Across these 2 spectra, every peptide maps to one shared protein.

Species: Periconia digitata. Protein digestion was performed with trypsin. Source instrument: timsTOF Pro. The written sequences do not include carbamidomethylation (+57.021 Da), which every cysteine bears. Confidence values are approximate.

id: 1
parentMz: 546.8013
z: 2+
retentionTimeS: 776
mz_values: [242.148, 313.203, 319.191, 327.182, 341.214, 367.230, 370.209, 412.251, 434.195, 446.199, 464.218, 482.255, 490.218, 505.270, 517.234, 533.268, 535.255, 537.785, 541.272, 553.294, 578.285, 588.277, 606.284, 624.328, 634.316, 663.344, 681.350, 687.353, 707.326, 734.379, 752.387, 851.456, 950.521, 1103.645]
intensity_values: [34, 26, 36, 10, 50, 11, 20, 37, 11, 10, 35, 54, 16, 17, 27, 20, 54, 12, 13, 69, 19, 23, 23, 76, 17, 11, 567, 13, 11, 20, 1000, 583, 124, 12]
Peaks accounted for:
y(3) +TAK	319.191
y(4) +Y	482.255
y(5) +A	553.294
y(6) +A	624.328
y(7) +G	681.350
y(8) +A	752.387
y(9) +V	851.456
y(10) +V	950.521
b(3) +AAV	242.148
b(4) +V	341.214
b(5) +A	412.251
y(7)-H2O	663.344
y(8)-H2O	734.379
Match: AAVVAGAAYTAK (firm, 99%)

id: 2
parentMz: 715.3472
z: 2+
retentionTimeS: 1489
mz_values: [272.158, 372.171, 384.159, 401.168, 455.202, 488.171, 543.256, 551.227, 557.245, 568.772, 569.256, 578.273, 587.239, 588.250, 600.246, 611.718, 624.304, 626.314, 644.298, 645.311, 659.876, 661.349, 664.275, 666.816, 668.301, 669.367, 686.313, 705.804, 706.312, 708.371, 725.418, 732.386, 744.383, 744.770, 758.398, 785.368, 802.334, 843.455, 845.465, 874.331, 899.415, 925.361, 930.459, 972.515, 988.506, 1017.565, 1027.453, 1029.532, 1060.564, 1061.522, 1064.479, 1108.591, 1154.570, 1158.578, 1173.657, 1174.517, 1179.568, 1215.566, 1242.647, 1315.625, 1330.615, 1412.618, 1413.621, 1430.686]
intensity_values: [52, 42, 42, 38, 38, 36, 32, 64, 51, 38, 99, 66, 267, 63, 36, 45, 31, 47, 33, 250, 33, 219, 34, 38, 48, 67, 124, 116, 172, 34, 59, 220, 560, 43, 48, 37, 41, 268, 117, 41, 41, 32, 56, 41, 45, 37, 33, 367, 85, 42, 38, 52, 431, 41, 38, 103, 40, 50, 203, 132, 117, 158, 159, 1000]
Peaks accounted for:
y(6)	645.311
y(7) +V	744.383
y(8) +V	843.455
y(9) +W	1029.532
y(10) +E	1158.578
y(12) +DG	1330.615
b(4)	401.168
b(5) +W	587.239
b(6) +V	686.313
b(7) +V	785.368
b(8) +N	899.415
b(6)-H2O	668.301
DGEW internal	488.171
Match: VDGEWVVNDTAPK (firm, 99%)

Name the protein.
AMP-activated protein kinase glycogen-binding domain-containing protein (PDIGIT_LOCUS15635, A0A9W4USU9).

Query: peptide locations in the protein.
VDGEWVVNDTAPK (177-189), AAVVAGAAYTAK (583-594).

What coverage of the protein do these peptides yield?
They cover 25 of 845 residues (3%).